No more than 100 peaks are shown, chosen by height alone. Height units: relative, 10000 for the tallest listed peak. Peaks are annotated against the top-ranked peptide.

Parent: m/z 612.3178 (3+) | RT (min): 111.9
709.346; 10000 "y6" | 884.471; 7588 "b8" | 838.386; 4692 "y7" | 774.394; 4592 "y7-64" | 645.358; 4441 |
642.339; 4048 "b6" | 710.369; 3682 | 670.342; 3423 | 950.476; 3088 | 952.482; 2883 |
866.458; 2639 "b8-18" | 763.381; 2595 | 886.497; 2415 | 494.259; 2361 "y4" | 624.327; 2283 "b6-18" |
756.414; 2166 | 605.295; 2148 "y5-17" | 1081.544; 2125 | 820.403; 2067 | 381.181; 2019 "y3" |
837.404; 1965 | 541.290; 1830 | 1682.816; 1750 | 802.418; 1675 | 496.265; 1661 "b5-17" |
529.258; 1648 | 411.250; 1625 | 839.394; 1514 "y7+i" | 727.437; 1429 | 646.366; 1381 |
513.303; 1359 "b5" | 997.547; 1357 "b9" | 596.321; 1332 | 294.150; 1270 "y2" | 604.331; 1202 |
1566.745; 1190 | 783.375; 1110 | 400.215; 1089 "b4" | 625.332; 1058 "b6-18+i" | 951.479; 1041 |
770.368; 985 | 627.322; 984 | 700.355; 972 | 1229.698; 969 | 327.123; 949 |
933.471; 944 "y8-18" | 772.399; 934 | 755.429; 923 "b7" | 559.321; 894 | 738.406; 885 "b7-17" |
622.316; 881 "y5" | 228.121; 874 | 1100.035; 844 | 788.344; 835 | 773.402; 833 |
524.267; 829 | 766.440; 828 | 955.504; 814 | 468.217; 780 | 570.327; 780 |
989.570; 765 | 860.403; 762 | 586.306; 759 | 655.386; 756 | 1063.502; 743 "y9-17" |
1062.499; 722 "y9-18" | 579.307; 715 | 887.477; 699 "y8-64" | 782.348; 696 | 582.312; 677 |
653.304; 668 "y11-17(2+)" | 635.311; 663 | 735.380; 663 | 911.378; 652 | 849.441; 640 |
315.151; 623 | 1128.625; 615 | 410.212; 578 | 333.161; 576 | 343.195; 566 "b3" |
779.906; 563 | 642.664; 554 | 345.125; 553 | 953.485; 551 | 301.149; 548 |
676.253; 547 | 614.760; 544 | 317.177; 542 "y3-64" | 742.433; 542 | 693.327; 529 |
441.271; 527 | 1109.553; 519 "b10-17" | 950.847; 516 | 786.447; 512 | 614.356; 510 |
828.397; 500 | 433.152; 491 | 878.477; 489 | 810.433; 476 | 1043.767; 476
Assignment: TLQGLEIELQ(deam)SQLSM(ox)K
ID confidence: 40%
Other contenders: TIQGLEIELQ(deam)SQLSM(ox)K - 40%; TLQGLEIELQSQLSM(ox)K via the M+1 peak - 15%
Precursor neutral mass: 1833.932 Da

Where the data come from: The biological material was derived from Homo sapiens. Experimental condition: material: esophageal biopsy. For digestion, trypsin was used. The peptides were measured on timsTOF Pro 2.